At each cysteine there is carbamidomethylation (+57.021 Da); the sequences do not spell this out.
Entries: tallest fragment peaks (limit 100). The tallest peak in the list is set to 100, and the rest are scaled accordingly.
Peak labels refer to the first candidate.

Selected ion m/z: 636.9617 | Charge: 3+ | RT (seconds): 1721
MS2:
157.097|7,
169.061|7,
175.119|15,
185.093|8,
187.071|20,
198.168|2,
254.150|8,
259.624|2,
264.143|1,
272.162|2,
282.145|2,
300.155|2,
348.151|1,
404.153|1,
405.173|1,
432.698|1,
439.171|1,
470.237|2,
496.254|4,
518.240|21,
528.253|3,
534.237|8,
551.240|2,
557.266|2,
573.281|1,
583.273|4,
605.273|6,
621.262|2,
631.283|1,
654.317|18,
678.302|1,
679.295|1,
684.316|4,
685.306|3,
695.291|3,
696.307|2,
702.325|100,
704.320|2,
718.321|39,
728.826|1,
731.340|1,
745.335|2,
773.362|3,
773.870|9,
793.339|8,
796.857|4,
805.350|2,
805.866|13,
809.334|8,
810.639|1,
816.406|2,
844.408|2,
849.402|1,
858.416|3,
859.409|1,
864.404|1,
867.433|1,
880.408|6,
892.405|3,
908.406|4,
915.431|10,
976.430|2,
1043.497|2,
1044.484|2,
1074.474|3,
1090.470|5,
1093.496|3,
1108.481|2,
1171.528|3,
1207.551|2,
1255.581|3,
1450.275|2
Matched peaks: y1 175.12 | y4 518.24 | y4 2+ 259.62 | y5 605.27 | y6 702.33 | y8 858.42 | y9 915.43 | y10 1043.50 | b2 187.07 | b3 300.16 | b11 1108.48 | b12 1207.55 | y6-H2O 684.32 | y6-NH3 685.31 | y15-NH3 2+ 796.86 | b2-H2O 169.06 | b3-H2O 282.15 | b6-H2O 573.28 | b9-H2O 976.43 | b11-CH4SO 1044.48 | b11-H2O 1090.47 | a3 272.16 | precursor-NH3 3+ 631.28 | internal GV 157.10 | internal PS 185.09 | internal GVP 254.15 | internal PGHM[Oxidation]QQ 695.29
Peptide call: EGIPGHM[Oxidation]QQGGVPSPMDR
Estimated probability: 0.99
Next best: none close
PTMs: oxidation on M7 | Explained intensity: 57% | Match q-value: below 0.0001 | Protein's organism: Sordaria macrospora

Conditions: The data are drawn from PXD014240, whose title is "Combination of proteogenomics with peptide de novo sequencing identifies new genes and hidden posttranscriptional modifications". The material is from Sordaria macrospora. Recorded for this sample: strain: R19027 (wild type); genotype: wild type; genome: PRJNA391581; material: mycelium; time: 7 days; medium: BMM liquid medium; method: trypsin digestion, pH 8. Enzyme: trypsin.